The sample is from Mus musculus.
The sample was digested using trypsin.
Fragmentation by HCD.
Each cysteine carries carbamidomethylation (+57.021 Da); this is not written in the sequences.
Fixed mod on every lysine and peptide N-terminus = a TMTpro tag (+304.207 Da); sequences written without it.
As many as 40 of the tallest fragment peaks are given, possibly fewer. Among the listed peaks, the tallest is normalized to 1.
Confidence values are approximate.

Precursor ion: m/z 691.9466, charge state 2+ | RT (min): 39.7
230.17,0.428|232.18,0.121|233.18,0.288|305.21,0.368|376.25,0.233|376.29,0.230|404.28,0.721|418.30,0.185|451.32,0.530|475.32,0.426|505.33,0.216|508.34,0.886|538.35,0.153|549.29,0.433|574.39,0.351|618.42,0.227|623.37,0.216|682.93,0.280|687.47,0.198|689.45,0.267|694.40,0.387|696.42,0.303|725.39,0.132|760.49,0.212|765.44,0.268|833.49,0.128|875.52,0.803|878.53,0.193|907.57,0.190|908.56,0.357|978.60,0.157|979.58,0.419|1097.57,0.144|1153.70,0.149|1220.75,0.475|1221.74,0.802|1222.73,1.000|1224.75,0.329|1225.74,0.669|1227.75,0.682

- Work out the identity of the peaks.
  y1 +K = 451.32 | y4 +SSA = 696.42 | b1 +A = 376.25 | b2 +V = 475.32 | b3 +V = 574.39 | b4 +I = 687.47 | y2-NH3 = 505.33 | intact tag = 305.21

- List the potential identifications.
  - AVVISSAK: 0.98

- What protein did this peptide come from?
  Diacylglycerol kinase eta (Dgkh, D3YXJ0), residues 503 to 510.

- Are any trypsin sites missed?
  Zero.

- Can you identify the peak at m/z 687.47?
  Peak at m/z 687.47, assigned b4: the first 4 residues (AVVI), charge 1+.